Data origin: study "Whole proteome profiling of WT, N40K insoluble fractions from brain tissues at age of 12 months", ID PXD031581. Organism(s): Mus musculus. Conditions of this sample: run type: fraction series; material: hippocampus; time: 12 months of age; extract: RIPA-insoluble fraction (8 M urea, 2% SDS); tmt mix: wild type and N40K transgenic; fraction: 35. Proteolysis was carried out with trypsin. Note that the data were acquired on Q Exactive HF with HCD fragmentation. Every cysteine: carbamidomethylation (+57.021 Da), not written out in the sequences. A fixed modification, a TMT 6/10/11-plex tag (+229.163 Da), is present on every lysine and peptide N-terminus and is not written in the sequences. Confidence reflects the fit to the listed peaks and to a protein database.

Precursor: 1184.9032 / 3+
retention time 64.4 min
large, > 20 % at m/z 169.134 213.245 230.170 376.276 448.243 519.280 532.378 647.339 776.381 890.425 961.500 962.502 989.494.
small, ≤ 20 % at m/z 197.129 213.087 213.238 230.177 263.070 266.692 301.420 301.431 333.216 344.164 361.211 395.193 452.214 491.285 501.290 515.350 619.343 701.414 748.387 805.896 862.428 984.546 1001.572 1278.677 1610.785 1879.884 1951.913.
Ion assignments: y1 = 376.276; y2 = 532.378; y2++ = 266.692; y6 = 1001.572; y6++ = 501.290; y8 = 1278.677; b1 = 361.211; b2 = 448.243; b3 = 519.280; b4 = 647.339; b5 = 776.381; b6 = 890.425; b7 = 989.494; y2-NH3 = 515.350; y4-NH3 = 701.414; y6-NH3 = 984.546; a1 = 333.216; a3 = 491.285; a4 = 619.343; a5 = 748.387; a6 = 862.428; a7 = 961.500; internal VP-CO = 169.134; internal VP = 197.129; internal PD = 213.087; internal M(+15.99)N(+0.98) = 263.070; internal PVM(+15.99) = 344.164; cleaved tag = 230.170; a7 iso1 = 962.502
Candidate: MSAQENVPVM(+15.99)N(+0.98)GVAGPDSEDYNPWADRK (30%); or MSAQENVPVM(+15.99)NGVAGPDSEDYNPWADRK selected as M+1 (15%); or MSAQENVPVM(+15.99)NGVAGPDSEDYN(+0.98)PWADRK (10%)
Precursor neutral mass: 3551.688 Da